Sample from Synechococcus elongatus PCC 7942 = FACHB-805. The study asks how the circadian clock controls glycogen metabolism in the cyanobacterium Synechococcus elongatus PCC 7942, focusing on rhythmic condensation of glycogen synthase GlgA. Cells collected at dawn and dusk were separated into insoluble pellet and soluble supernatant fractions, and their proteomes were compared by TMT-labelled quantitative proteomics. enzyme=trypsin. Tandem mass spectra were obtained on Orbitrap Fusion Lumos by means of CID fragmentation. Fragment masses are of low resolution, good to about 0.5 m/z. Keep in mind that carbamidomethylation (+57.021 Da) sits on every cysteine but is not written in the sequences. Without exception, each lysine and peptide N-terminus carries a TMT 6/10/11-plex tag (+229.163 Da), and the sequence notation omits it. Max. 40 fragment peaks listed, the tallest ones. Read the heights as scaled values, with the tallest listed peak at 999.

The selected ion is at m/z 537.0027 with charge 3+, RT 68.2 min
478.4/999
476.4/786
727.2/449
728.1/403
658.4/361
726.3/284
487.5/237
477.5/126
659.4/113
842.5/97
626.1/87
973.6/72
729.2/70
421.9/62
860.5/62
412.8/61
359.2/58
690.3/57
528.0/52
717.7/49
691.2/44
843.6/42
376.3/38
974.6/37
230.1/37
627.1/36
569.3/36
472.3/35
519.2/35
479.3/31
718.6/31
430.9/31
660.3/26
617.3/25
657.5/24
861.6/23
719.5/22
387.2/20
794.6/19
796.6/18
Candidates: {"ELADAFKK": 0.99}
Error: +0.5 ppm | Matched intensity: 30% | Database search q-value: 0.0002 | Protein: Nucleoid-associated protein Synpcc7942_0464 (Synpcc7942_0464, Q8GMT0) | Protein positions: 15-22 | Measured neutral mass: 1607.986 Da | Order taken from the database: A3-D4, A5-K7
Peak assignments:
478.4/999 "n/a"
476.4/786 "y4++"
727.2/449 "n/a"
728.1/403 "n/a"
658.4/361 "b4"
726.3/284 "n/a"
487.5/237 "n/a"
477.5/126 "n/a"
659.4/113 "b4 isotope"
842.5/97 "n/a"
626.1/87 "y7++"
973.6/72 "n/a"
729.2/70 "n/a"
421.9/62 "n/a"
860.5/62 "n/a"
412.8/61 "n/a"
359.2/58 "b1"
690.3/57 "n/a"
528.0/52 "n/a"
717.7/49 "n/a"
691.2/44 "n/a"
843.6/42 "n/a"
376.3/38 "y1"
974.6/37 "n/a"
230.1/37 "n/a"
627.1/36 "n/a"
569.3/36 "y6++"
472.3/35 "b2"
519.2/35 "n/a"
479.3/31 "n/a"
718.6/31 "n/a"
430.9/31 "n/a"
660.3/26 "n/a"
617.3/25 "n/a"
657.5/24 "n/a"
861.6/23 "n/a"
719.5/22 "n/a"
387.2/20 "n/a"
794.6/19 "n/a"
796.6/18 "n/a"